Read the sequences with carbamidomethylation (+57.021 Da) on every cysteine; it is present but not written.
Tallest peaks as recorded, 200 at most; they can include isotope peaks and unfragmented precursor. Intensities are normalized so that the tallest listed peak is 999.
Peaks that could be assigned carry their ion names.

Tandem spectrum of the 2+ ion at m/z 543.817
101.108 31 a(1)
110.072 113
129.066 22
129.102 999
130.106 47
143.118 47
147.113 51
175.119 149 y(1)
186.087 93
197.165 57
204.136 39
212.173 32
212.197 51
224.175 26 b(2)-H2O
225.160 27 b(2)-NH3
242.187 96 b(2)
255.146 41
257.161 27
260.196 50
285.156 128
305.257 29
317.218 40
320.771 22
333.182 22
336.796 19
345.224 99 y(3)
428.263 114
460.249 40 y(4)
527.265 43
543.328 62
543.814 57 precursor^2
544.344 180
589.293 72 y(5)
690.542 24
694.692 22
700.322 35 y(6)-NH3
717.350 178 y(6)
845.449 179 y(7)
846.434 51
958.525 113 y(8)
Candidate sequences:
1. KLKQEDVAR [high]
PTMs: none; Formula: C46H83N15O15; Theoretical neutral mass: 1085.6193 Da; Backbone bonds with an ion: 7 of 8; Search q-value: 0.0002

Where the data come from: The biological material was derived from Cupriavidus necator H16. Experimental condition: strain: Re2058/pCB113 (derived from H16); material: promoter pull-down eluate from crude protein extract; medium: mineral salts medium with canola oil and urea; treatment: promoter DNA pull-down. Proteins were digested with trypsin. These spectra were measured on Q Exactive HF. Where isotope peaks gave a fragment's charge, it was converted to its singly charged m/z.